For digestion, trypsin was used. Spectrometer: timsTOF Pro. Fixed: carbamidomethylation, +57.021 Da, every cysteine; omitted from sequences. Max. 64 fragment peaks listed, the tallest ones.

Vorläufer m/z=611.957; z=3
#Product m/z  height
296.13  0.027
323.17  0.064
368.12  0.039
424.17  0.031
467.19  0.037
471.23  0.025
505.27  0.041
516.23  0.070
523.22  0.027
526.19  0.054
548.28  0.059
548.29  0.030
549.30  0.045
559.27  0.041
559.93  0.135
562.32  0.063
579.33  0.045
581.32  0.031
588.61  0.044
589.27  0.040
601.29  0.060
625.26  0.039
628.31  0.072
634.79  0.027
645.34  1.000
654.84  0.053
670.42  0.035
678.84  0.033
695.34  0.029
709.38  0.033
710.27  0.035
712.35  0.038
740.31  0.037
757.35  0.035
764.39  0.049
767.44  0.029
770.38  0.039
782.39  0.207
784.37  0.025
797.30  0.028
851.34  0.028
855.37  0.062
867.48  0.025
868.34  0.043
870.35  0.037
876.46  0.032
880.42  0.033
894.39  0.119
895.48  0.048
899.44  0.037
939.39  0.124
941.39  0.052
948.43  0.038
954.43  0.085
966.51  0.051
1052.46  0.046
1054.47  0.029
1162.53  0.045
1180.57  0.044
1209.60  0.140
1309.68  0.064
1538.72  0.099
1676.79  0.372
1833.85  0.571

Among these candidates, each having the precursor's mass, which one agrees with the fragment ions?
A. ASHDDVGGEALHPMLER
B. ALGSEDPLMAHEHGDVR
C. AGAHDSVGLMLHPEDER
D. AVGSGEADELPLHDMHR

A. Matched b and y ions by option: 16 for A, 0 for B, 0 for C and 0 for D.

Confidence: very strong
Explained peaks: 548.28 y4; 645.34 y5; 323.17 y5++; 782.39 y6; 895.48 y7; 966.51 y8; 1209.60 y11; 654.84 y12++; 712.35 y13++; 1538.72 y14; 296.13 b3; 526.19 b5; 625.26 b6; 868.34 b9; 939.39 b10; 1052.46 b11; 628.31 y5-NH3; 764.39 y6-H2O; 634.79 b13-H2O++; 1833.85 precursor; 467.19 internal HDDV